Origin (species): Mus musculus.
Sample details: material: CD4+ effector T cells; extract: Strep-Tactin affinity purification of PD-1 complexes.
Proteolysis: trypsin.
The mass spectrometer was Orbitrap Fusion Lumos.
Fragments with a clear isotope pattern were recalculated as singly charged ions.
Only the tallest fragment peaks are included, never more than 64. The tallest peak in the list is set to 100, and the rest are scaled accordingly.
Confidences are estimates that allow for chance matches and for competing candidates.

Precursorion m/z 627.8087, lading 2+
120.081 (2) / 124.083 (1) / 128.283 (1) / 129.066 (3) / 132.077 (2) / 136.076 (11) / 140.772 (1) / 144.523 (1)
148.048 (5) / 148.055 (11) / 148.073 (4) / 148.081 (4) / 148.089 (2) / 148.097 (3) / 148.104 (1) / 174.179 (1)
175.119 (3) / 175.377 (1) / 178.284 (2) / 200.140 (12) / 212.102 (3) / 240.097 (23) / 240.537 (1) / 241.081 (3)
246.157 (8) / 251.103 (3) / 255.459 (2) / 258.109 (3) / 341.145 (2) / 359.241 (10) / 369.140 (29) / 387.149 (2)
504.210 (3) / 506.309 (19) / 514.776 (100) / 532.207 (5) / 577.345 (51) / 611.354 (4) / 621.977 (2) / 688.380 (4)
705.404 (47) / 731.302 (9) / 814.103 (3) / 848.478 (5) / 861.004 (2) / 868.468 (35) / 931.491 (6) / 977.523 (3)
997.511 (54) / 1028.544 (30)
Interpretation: EQEYQAFLAR, probability 0.99
Modified residues: none; Molecular formula: C56H83N15O18; Error: -1.0 ppm; Share of listed intensity explained: 59%; Bonds covered: 8 of 9; Source protein: Beta-1,4 N-acetylgalactosaminyltransferase 1 (B4galnt1, Q09200); Observed mass: 1253.603 Da
Assignments: 120.081 [F immonium], 136.076 [Y immonium], 175.119 [y1+], 240.097 [b2-H2O+], 241.081 [b2-NH3+], 246.157 [y2+], 258.109 [b2+], 359.241 [y3+], 369.140 [b3-H2O+], 387.149 [b3+], 506.309 [y4+], 532.207 [b4-H2O+], 577.345 [y5+], 688.380 [y6-NH3+], 705.404 [y6+], 731.302 [b6-H2O+], 868.468 [y7+], 997.511 [y8+]